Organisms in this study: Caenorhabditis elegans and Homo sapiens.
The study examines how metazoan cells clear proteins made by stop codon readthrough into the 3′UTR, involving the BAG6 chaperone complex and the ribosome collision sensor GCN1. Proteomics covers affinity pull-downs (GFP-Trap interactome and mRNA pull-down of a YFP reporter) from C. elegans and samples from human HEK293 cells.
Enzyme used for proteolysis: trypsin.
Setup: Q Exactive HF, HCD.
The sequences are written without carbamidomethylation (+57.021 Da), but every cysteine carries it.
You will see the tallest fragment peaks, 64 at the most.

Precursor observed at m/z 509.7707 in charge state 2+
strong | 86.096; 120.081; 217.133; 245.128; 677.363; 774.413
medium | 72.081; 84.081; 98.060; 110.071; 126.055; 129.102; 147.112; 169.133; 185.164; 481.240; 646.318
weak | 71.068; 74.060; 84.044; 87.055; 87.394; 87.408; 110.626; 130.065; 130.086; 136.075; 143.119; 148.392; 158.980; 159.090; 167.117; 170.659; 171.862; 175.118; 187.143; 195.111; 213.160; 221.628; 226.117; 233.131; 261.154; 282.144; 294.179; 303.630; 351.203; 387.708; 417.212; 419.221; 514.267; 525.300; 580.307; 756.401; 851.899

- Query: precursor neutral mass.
  Multiplying (m/z − 1.00728) by 2 gives a neutral mass of 1017.527 Da.

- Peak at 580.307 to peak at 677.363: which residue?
  With a residue mass of 97.053, proline (P) matches the gap of 97.056.

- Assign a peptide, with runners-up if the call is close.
  FPPPVGYNK, probability 99%

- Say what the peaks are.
  V immonium: 72.081
K-NH3 immonium: 84.081
N immonium: 87.055
F immonium: 120.081
y1-H2O: 129.102
y1-NH3: 130.086
Y immonium: 136.075
y1: 147.112
int(PP-CO): 167.117
int(PP): 195.111
a2: 217.133
b2: 245.128
y2: 261.154
y5-NH3²⁺: 282.144
int(PPV): 294.179
int(PPVG): 351.203
y7²⁺: 387.708
int(PVGY): 417.212
y4: 481.240
int(PPVGY): 514.267
y5: 580.307
y6: 677.363
y7: 774.413

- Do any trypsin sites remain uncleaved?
  It has none.

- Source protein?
  Fragile X messenger ribonucleoprotein 1 (FMR1, Q06787, Homo sapiens), residues 49 to 57.